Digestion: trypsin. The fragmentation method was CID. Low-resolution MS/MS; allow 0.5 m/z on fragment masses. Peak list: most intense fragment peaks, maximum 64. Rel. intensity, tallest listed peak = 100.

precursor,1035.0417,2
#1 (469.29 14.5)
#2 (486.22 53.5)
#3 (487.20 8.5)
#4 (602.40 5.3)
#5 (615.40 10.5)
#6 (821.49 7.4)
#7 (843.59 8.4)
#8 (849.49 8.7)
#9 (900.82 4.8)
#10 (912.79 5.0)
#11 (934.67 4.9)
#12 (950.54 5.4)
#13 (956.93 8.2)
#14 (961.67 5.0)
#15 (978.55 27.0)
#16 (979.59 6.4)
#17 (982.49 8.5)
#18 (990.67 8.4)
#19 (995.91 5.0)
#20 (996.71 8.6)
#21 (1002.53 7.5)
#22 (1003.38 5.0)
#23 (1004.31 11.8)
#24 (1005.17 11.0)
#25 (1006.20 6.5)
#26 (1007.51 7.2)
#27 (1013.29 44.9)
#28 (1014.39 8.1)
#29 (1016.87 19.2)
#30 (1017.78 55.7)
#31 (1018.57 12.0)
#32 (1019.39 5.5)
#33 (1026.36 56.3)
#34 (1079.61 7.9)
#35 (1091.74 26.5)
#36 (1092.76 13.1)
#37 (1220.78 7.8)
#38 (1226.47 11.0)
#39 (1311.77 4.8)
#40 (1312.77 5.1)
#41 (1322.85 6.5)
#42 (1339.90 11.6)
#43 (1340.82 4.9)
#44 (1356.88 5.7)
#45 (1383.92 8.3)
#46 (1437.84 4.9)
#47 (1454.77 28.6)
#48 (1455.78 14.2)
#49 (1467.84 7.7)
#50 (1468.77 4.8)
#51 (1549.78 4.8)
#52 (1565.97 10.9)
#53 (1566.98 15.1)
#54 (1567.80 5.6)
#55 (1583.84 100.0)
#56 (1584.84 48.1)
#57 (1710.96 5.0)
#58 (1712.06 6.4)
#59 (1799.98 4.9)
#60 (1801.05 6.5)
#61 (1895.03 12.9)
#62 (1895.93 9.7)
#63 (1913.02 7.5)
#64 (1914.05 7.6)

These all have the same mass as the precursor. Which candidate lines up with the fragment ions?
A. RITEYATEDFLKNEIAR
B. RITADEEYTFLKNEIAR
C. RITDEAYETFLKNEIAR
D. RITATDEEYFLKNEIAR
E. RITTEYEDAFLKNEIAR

Answer: C (RITDEAYETFLKNEIAR). Matched b and y ions by option: 15 for A, 18 for B, 23 for C, 15 for D and 16 for E.

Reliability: near certain
Identified fragments: y5+ at 602.40, y7+ at 843.59, y8+ at 990.67, y9+ at 1091.74, y10+ at 1220.78, y11+ at 1383.92, y12+ at 1454.77, y13+ at 1583.84, y15+ at 1799.98, y16+ at 1913.02, y16++ at 956.93, b4+ at 486.22, b5+ at 615.40, b7+ at 849.49, b8+ at 978.55, b9+ at 1079.61, b11+ at 1339.90, b12+ at 1467.84, b14+ at 1710.96, b16+ at 1895.03, y12-NH3+ at 1437.84, b4-NH3+ at 469.29, a7+ at 821.49, a8+ at 950.54, a11+ at 1311.77, precursor-H2O++ at 1026.36, b4+ iso1 at 487.20, b8+ iso1 at 979.59, y9+ iso1 at 1092.76, b11+ iso1 at 1340.82, y12+ iso1 at 1455.78, b12+ iso1 at 1468.77, y13+ iso1 at 1584.84, b14+ iso1 at 1712.06, y15+ iso1 at 1801.05, b16+ iso1 at 1895.93, y16+ iso1 at 1914.05